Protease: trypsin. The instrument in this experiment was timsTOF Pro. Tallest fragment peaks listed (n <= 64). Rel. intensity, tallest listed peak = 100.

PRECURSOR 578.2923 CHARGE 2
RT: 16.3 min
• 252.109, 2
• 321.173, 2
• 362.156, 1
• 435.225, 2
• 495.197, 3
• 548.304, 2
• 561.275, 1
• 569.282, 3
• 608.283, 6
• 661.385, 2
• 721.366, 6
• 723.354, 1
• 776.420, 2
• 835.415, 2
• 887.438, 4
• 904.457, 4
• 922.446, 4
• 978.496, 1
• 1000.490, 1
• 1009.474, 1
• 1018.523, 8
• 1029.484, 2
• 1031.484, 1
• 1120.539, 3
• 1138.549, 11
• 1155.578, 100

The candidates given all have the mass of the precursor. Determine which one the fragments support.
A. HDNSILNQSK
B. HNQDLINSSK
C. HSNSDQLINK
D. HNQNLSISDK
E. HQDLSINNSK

HNQDLINSSK, labeled B.

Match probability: 0.99
Annotation: 252.109 = b2, 321.173 = y3, 362.156 = b3-H2O, 435.225 = y4, 495.197 = b4, 548.304 = y5, 569.282 = precursor-H2O^2+, 608.283 = b5, 661.385 = y6, 721.366 = b6, 776.420 = y7, 835.415 = b7, 887.438 = y8-NH3, 904.457 = y8, 922.446 = b8, 1000.490 = y9-H2O, 1009.474 = b9, 1018.523 = y9, 1155.578 = precursor